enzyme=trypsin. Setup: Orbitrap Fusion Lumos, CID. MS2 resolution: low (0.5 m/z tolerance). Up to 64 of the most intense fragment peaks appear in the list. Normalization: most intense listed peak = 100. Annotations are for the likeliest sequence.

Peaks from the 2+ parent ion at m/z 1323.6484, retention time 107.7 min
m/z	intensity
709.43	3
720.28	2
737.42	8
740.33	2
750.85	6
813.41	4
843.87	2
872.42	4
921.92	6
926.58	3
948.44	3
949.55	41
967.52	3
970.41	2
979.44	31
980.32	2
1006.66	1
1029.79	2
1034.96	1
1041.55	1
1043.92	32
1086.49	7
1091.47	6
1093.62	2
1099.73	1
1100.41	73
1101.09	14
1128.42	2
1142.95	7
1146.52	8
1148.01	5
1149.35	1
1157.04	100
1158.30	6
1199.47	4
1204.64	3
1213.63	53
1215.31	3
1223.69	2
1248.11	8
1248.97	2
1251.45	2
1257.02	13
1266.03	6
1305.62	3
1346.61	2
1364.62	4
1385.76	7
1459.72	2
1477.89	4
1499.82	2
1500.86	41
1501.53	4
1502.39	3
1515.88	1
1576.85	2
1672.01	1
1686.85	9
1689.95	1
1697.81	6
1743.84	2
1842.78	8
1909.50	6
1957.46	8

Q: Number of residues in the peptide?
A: Peptide length = 20 residues.

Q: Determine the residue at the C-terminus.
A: Residue: aspartate (D).

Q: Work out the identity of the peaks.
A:
ion	m/z
y(10)	1146.52
y(15)	1697.81
b(3) +[TMTpro]-RYL	737.42
b(5) +PD	949.55
b(9)	1385.76
b(10) +D	1500.86
b(11) +W	1686.85
b(12) +G	1743.84
b(13) +V	1842.78
b(14)(2+) +D	979.44
b(15)(2+) +E	1043.92
b(16)(2+) +L	1100.41
b(17)(2+) +I	1157.04
b(18)(2+) +I	1213.63
a(3)	709.43
b(19)(2+) or b(8)	1257.02

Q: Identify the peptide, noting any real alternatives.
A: [TMTpro]-RYLPDGSYEDWGVDELIISD
Certainty: high, 99%

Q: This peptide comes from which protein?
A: DNA-directed RNA polymerases I, II, and III subunit RPABC2 (Polr2f, P61219), residues 108 to 127.

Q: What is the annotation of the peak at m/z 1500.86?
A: That peak, m/z 1500.86, is b(10): the first 10 residues (RYLPDGSYED), charge 1+.